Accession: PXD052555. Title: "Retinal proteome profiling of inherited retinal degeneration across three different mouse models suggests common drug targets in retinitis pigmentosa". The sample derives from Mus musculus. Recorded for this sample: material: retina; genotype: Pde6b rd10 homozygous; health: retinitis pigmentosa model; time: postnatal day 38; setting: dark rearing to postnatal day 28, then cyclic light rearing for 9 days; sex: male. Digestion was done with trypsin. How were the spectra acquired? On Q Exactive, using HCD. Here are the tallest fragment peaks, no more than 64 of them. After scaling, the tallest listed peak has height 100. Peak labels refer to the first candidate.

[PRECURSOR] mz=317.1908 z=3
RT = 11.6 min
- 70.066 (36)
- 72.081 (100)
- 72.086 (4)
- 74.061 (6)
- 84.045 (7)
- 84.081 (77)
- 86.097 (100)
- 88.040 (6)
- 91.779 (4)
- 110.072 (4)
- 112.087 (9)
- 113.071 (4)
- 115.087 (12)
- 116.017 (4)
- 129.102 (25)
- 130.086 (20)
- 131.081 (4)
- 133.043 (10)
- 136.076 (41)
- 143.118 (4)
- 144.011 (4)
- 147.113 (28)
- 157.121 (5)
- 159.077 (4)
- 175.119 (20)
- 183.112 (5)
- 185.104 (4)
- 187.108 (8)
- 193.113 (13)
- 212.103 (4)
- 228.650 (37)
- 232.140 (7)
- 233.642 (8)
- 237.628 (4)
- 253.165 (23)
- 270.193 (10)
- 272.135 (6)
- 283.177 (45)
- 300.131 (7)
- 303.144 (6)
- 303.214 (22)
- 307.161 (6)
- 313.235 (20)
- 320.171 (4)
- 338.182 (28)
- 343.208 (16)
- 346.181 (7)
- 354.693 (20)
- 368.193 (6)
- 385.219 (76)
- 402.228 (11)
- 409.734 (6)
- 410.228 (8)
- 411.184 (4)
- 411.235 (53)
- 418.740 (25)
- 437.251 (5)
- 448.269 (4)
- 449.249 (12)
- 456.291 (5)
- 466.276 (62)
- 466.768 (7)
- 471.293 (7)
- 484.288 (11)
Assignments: {"147.113": "y1", "74.061": "y1++", "303.214": "y2", "466.276": "y3", "233.642": "y3++", "283.177": "y4++", "418.740": "y6++", "270.193": "b2", "385.219": "b3", "193.113": "b3++", "484.288": "b4", "402.228": "b6++", "129.102": "y1-H2O", "130.086": "y1-NH3", "448.269": "y3-H2O", "449.249": "y3-NH3", "409.734": "y6-H2O++", "410.228": "y6-NH3++", "253.165": "b2-NH3", "368.193": "b3-NH3", "456.291": "a4", "272.135": "int. RD", "320.171": "int. YR", "72.081": "V immonium", "84.081": "K-NH3 immonium", "86.097": "L/I immonium", "88.040": "D immonium", "112.087": "R-NH3 immonium", "136.076": "Y immonium"}
Sequence: LRDVYRK
Estimated confidence: confident, 99%
Not ruled out: none found
Chemical formula: C42H72N14O11 | Intensity explained: 67% | Protein: ATP-dependent 6-phosphofructokinase, liver type (Pfkl, P12382) | Order not shown by the fragments: none